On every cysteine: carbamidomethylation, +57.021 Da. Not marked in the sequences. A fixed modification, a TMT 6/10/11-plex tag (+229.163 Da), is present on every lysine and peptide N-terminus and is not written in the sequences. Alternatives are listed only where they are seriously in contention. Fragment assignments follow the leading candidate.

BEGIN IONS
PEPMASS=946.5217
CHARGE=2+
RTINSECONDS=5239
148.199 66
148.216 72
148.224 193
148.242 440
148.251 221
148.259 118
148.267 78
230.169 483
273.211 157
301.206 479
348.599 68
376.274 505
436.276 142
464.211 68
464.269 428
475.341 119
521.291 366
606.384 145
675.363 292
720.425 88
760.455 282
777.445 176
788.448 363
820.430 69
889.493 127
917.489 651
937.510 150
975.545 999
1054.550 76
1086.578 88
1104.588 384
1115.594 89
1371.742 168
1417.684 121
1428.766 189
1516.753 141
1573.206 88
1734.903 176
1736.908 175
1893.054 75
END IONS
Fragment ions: 376.274 y1 +K, 475.341 y2 +V, 606.384 y3 +M, 720.425 y4 +N, 777.445 y5 +G, 975.545 y7 +PT, 1104.588 y8 +E, 1371.742 y11 +PGI, 1428.766 y12 +G, 301.206 b1 +A, 464.269 b2 +Y, 521.291 b3 +G, 675.363 b5 +PG, 788.448 b6 +I, 917.489 b7 +E, 1115.594 b9 +PT, 1417.684 b12 +GNM, 1516.753 b13 +V, 1086.578 y8-H2O, 273.211 a1, 436.276 a2, 760.455 a6, 889.493 a7, 937.510 parent-H2O^2, 230.169 intact tag
Proposed sequence: AYGPGIEPTGNMVK, very strong
Molecular formula: C79[13C]8H140N18[15N]2O24S
Monoisotopic mass: 1891.0279 Da
Error: +0.5 ppm
Bonds covered: 11 of 13
Protein match: Calponin-homology (CH) domain-containing protein (FLNA, A0ABI7VSR4)
Species: Felis catus
Measured neutral mass: 1891.029 Da

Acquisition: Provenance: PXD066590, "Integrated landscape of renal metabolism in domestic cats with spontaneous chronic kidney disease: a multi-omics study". The sample material stems from Felis catus. Protein cleavage by trypsin. Note that the instrument was Orbitrap Fusion Lumos.